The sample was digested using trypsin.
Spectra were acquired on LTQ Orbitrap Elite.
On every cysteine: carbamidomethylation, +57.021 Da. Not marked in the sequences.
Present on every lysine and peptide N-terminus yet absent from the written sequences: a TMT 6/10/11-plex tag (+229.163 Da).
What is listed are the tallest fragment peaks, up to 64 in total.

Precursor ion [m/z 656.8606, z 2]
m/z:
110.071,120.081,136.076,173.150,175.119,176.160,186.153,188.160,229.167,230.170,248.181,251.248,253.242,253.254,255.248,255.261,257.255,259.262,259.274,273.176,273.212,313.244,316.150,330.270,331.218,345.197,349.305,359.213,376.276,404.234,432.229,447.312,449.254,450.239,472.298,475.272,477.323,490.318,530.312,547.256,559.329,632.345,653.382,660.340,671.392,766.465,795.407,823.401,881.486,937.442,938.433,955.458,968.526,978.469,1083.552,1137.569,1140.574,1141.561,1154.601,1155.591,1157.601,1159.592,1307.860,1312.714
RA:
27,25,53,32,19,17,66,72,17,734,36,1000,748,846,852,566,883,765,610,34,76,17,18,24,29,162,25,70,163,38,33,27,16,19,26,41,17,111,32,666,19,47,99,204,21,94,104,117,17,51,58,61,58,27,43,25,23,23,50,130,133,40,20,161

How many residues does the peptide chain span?
Length: 7 residues.

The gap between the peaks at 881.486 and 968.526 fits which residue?
The gap amounts to 87.040; the matching residue is serine (S) at residue mass 87.032.

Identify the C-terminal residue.
Residue: lysine (K).

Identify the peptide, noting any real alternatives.
DSDLYNK (confidence 99%)

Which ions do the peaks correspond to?
- 136.076: Imm-Y
- 230.170: whole tag
- 345.197: b1
- 376.276: y1
- 404.234: a2
- 432.229: b2
- 490.318: y2
- 547.256: b3
- 632.345: a4
- 653.382: y3
- 660.340: b4
- 766.465: y4
- 795.407: a5
- 823.401: b5
- 881.486: y5
- 937.442: b6
- 968.526: y6
- 1312.714: precursor

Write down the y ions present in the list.
y1, y2, y3, y4, y5 and y6.

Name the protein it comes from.
Cadherin domain-containing protein (MGAL_10B071601, A0A8B6GW69), residues 1544 to 1550.

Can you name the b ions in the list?
b1, b2, b3, b4, b5 and b6.

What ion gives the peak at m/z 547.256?
m/z 547.256, ion b3, the first 3 residues (DSD), charge 1+.